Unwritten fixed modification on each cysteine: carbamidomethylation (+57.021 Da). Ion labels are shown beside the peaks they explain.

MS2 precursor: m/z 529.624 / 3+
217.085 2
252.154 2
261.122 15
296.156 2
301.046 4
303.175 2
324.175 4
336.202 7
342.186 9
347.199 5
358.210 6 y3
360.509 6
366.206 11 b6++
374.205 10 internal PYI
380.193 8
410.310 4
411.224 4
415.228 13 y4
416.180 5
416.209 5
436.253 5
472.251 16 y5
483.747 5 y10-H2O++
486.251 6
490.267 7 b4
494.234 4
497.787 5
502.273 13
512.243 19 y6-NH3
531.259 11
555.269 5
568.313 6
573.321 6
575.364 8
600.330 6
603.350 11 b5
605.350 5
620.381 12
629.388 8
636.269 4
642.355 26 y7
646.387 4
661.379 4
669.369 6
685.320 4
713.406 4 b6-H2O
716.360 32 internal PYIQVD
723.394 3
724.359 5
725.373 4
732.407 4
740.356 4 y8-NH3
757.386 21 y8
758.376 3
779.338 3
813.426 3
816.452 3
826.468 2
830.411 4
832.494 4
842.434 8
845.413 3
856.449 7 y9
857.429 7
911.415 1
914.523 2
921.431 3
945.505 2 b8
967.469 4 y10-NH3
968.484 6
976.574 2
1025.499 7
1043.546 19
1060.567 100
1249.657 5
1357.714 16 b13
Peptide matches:
#1 TKPYIQVDIGGGQT(-h2o)K (probable, 85%)
Molecular formula: C71H115N19O22
Theoretical neutral mass: 1585.8464 Da
Share of listed intensity explained: 34%
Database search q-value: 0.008
Taxon: Homo sapiens
Neutral mass: 1585.850 Da
Residues the ladder does not order: T1-Y4, I9-G10, T14-K15

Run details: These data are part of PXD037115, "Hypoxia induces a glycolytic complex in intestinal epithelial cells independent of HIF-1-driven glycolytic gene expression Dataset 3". The sample is from Homo sapiens. Recorded for this sample: strain: Caco-2; material: cells. The sample was digested using trypsin. The peptides were measured on Q Exactive. The peak lists were processed by MaxQuant, which moves fragments of known charge to their 1+ m/z.